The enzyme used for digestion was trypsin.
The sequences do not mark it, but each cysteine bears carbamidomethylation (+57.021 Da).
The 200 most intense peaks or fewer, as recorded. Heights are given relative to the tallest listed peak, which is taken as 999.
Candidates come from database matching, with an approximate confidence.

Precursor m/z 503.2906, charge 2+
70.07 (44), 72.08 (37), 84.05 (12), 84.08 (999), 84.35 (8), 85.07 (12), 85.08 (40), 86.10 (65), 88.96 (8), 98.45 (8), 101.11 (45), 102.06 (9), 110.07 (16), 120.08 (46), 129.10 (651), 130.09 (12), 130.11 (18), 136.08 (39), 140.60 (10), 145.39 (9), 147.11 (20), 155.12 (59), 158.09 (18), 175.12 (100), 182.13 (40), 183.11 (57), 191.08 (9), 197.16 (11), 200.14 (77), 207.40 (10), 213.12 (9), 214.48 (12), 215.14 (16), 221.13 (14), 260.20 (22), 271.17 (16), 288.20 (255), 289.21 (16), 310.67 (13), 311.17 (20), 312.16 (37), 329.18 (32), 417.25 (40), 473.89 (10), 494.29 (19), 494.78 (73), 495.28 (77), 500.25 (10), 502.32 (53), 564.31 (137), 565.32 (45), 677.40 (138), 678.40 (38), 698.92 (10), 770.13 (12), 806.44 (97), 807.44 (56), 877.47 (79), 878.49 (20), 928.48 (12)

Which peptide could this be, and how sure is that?
* KAELFELR 99%

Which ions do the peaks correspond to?
84.05: Imm-E-18
84.08: Imm-K-17
85.08: Imm-K-17 iso1
86.10: Imm-L/I
101.11: a1
102.06: Imm-E
120.08: Imm-F
158.09: y1-17
175.12: y1
182.13: b2-18
183.11: b2-17
200.14: b2
213.12: b4-17^2
271.17: y2-17
288.20: y2
289.21: y2 iso1
311.17: b3-18
312.16: b3-17
329.18: b3
417.25: y3
494.29: p-18^2
494.78: p-17^2
495.28: p-17^2 iso1
564.31: y4
565.32: y4 iso1
677.40: y5
678.40: y5 iso1
806.44: y6
807.44: y6 iso1
877.47: y7